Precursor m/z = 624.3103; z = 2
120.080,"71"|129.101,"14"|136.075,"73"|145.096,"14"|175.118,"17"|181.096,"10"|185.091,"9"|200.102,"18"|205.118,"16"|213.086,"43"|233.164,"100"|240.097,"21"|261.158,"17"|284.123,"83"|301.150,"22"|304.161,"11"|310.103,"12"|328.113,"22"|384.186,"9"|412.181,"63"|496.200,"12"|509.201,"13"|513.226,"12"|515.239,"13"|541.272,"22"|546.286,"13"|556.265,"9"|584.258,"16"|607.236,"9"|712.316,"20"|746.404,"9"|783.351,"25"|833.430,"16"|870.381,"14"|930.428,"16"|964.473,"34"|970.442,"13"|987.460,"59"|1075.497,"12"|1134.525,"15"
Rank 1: LFGGNFAHQASV (highly likely, 85%)
Calculated mass: 1246.6095 Da | Error: -2.7 ppm | Bond coverage: 5 of 11 | Protein match: Tripeptidyl-peptidase 1 (TPP1, O14773) | Organism: Homo sapiens | Observed mass: 1246.606 Da
Identified fragments: 205.118 is y2, 541.272 is y5, 930.428 is y9, 987.460 is y10, 1134.525 is y11, 261.158 is b2, 970.442 is y10-NH3, 233.164 is a2, 120.080 is immonium F

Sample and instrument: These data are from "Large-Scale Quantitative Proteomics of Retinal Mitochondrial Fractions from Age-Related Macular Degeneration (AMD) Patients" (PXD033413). The sample material stems from Homo sapiens. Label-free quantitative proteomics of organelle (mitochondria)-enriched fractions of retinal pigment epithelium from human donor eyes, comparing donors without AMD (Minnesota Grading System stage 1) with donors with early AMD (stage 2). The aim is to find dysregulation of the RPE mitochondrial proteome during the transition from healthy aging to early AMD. Conditions of this sample: material: retinal pigment epithelium, organelle-enriched fraction; clinical group: no AMD (Minnesota Grading System stage 1). The digest was prepared with trypsin. Measurements were performed with Orbitrap Fusion Lumos as the instrument.